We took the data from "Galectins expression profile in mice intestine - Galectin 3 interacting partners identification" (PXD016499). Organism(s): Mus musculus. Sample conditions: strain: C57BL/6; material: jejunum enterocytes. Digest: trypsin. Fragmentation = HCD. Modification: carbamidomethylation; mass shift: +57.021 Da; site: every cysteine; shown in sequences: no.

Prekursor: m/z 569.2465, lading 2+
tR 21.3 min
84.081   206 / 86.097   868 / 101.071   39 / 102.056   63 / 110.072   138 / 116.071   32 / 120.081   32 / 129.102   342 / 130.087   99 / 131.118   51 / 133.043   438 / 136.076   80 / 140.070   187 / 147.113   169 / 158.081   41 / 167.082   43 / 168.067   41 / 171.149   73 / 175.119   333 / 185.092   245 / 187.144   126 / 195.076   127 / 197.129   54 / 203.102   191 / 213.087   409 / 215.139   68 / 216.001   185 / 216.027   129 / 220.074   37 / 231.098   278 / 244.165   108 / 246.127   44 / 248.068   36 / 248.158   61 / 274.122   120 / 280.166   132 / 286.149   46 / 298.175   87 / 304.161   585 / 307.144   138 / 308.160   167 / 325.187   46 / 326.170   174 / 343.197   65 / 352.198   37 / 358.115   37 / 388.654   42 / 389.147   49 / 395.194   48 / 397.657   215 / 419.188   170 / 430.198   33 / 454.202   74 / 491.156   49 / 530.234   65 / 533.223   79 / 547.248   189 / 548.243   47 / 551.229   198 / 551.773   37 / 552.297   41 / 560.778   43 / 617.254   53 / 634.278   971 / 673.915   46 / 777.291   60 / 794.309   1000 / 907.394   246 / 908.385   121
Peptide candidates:
1. ETICSQDER	0.99
PTMs: only the fixed ones | Chemical formula: C43H72N14O20S | Calculated mass: 1136.4768 Da | Mass error: +1.4 ppm | Intensity explained: 64% | Cleavages seen: 7 of 8 | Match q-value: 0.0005 | From protein: Coronin-1C (Coro1c, Q9WUM4) | Protein positions: 453-461 | Species: Mus musculus | Observed mass: 1136.478 Da | Stretches of unproven order: E1-T2
Annotated peaks: 86.097: imm. L/I, 101.071: imm. Q, 102.056: a1, 133.043: imm. C(cam), 175.119: y1, 187.144: internal TI-CO, 197.129: internal TI-H2O, 203.102: a2, 213.087: b2-H2O, 215.139: internal TI, 220.074: internal CS-CO, 231.098: b2, 246.127: internal IC-CO, 248.068: internal CS, 274.122: internal IC, 286.149: y2-H2O, 304.161: y2, 326.170: b3-H2O, 388.654: y6-H2O(2+), 389.147: y6-NH3(2+), 397.657: y6(2+), 419.188: y3, 454.202: y7(2+), 491.156: internal CSQD, 547.248: y4, 617.254: y5-NH3, 634.278: y5, 794.309: y6, 907.394: y7